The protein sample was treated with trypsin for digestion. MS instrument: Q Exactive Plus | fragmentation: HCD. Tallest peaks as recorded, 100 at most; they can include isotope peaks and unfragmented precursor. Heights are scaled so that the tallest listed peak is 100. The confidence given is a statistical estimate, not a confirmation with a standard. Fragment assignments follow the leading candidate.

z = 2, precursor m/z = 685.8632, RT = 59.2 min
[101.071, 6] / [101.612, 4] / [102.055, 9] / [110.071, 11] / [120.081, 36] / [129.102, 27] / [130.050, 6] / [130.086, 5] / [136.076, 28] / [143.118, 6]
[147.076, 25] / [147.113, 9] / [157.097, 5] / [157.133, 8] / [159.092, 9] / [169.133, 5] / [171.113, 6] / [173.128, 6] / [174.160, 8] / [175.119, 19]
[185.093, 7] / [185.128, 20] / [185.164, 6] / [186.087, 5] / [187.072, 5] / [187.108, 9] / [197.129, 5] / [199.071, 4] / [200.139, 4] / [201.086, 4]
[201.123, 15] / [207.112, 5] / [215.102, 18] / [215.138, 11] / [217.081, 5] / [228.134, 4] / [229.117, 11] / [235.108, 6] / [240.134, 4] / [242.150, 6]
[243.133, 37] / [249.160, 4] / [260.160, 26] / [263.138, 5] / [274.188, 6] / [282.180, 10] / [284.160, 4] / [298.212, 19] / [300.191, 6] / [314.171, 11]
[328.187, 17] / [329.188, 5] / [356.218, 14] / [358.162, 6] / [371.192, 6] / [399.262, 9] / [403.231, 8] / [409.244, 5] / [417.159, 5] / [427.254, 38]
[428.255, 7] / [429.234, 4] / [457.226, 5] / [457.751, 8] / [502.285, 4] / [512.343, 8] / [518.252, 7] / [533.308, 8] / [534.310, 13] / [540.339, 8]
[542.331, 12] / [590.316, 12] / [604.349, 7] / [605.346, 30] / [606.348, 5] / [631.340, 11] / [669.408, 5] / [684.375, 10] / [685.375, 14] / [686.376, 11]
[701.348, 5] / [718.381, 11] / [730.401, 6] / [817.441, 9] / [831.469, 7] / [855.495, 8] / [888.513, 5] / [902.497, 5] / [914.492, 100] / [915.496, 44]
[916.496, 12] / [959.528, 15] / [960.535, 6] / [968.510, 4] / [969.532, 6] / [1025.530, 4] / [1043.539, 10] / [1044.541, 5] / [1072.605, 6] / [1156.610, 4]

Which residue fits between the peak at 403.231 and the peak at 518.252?
The residue matching the gap of 115.021 is aspartate (D), residue mass 115.027.

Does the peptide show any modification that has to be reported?
No modifications to list.

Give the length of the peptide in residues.
12 residues in total.

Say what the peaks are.
175.119 (y1 +R), 274.188 (y2 +V), 403.231 (y3 +E), 518.252 (y4 +D), 631.340 (y5 +I), 730.401 (y6 +V), 817.441 (y7 +S), 914.492 (y8 +P), 457.751 (y8++), 1043.539 (y9 +E), 1156.610 (y10 +L), 215.102 (b2 +VD), 328.187 (b3 +L), 457.226 (b4 +E), 1025.530 (y9-H2O), 187.108 (a2), 300.191 (a3), 429.234 (a4), 284.160 (internal PSV), 358.162 (internal DLE), 102.055 (immonium E), 329.188 (b3 13C), 915.496 (y8 13C), 916.496 (y8 13C2), 1044.541 (y9 13C)

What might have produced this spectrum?
VDLEPSVIDEVR
How sure: confident

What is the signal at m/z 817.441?
Assignment for m/z 817.441: y7, i.e. the last 7 residues (SVIDEVR), charge 1+.

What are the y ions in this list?
y1, y2, y3, y4, y5, y6, y7, y8, y9 and y10.

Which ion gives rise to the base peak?
The ion y8 accounts for m/z 914.492: the last 8 residues (PSVIDEVR), charge 1+.

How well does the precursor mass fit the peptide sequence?
m/z (calc) = 685.8617; error = +2.1 ppm.